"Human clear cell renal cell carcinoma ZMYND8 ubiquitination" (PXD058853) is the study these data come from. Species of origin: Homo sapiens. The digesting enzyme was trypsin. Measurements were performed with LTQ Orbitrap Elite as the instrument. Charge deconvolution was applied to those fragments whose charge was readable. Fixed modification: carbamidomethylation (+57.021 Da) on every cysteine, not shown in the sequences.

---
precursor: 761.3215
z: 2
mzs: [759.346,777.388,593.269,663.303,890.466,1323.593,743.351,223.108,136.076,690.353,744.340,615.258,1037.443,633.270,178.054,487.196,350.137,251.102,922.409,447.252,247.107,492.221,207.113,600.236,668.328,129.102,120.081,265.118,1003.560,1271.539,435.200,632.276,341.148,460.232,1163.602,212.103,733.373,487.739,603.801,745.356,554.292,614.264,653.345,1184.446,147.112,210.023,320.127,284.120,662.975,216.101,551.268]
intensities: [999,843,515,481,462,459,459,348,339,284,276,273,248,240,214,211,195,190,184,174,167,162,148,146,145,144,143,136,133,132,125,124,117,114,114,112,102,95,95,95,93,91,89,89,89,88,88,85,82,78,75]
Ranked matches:
#1 SYSFDYPSDMGPR - 0.80
Fragment matches: y7 at 759.346, a2 at 223.108, Imm-Y at 136.076, y9 at 1037.443, SFD internal at 350.137, b2 at 251.102, y8 at 922.409, b5 at 600.236, Imm-F at 120.081, y11 at 1271.539, y4 at 460.232, b3-H2O at 320.127